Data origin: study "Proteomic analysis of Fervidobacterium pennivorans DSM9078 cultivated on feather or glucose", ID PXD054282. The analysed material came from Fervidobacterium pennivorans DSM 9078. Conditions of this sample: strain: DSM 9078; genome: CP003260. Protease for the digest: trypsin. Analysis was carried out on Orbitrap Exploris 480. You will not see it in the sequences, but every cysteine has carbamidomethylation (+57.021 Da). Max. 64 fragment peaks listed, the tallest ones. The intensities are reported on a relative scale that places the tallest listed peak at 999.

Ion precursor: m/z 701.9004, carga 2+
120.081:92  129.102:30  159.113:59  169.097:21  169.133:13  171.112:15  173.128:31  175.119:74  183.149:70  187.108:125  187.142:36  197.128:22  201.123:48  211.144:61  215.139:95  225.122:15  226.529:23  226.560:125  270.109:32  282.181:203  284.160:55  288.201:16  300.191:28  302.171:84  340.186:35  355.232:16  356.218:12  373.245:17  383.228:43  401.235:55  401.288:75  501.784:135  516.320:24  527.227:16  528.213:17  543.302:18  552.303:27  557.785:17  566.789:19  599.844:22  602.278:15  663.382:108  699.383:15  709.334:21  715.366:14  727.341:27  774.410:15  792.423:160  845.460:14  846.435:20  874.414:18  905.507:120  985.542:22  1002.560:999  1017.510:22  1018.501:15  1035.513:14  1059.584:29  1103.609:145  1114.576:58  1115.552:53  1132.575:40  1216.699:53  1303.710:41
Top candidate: VSLTPLEFDLLR (firm)
Chemical formula: C65H107N15O19
Theoretical neutral mass: 1401.7868 Da
Error: -0.4 ppm
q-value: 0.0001
Protein match: Response regulator with CheY-like receiver domain and winged-helix DNA-binding domain (Ferpe_0080, H9U9P9)
Organism: Fervidobacterium pennivorans
Precursor neutral mass: 1401.786 Da
Stretches of unproven order: V1-S2, F8-D9
Peak assignments: 175.12 (y1 +R), 288.20 (y2 +L), 401.29 (y3 +L), 663.38 (y5 +FD), 792.42 (y6 +E), 905.51 (y7 +L), 1002.56 (y8 +P), 501.78 (y8²⁺), 1103.61 (y9 +T), 552.30 (y9²⁺), 1216.70 (y10 +L), 187.11 (b2 +VS), 300.19 (b3 +L), 401.24 (b4 +T), 774.41 (y6-H2O), 985.54 (y8-NH3), 543.30 (y9-H2O²⁺), 599.84 (y10-H2O²⁺), 169.10 (b2-H2O), 282.18 (b3-H2O), 383.23 (b4-H2O), 159.11 (a2), 373.25 (a4), 173.13 (internal-SL-CO), 183.15 (internal-PL-CO), 187.14 (internal-LT-CO), 197.13 (internal-LT-H2O), 201.12 (internal-SL), 211.14 (internal-PL), 215.14 (internal-LT), 284.16 (internal-SLT-H2O), 302.17 (internal-SLT), 340.19 (internal-PLE), 602.28 (internal-PLEFD), 715.37 (internal-PLEFDL), 120.08 (imm. F)